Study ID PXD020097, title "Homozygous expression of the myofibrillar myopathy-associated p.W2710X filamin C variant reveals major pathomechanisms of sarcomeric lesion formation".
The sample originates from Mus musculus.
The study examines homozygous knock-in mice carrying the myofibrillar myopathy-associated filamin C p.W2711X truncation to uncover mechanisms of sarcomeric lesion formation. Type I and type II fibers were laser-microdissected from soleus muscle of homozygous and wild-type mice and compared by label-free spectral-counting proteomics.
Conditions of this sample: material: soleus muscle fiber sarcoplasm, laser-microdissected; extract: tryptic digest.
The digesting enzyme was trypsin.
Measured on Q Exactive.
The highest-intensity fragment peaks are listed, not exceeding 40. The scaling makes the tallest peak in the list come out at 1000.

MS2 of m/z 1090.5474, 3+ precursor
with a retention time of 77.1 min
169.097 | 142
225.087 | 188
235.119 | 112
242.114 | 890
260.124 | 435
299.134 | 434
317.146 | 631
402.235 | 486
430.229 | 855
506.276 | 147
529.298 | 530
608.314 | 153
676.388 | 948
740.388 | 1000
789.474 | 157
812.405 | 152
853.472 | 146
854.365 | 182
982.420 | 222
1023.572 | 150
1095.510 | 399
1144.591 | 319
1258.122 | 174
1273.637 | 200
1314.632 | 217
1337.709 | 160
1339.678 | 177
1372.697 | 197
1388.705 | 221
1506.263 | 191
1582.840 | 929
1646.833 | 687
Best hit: (+57.02)-TTGIVLDSGDGVTHNVPIYEGYALPHAIM(+15.99)R, about even, 40%
Peak annotations:
| m/z | ion |
|---|---|
| 506.276 | y4 |
| 740.388 | y6 |
| 853.472 | y7 |
| 1144.591 | y10 |
| 1646.833 | y14 |
| 1314.632 | y24++ |
| 260.124 | b2 |
| 317.146 | b3 |
| 430.229 | b4 |
| 529.298 | b5 |
| 1273.637 | b13 |
| 812.405 | b16++ |
| 676.388 | y6-CH4SO |
| 789.474 | y7-CH4SO |
| 1023.572 | y9-CH4SO |
| 1372.697 | y12-CH4SO |
| 1582.840 | y14-CH4SO |
| 242.114 | b2-H2O |
| 299.134 | b3-H2O |
| 402.235 | a4 |
| 235.119 | internal PH |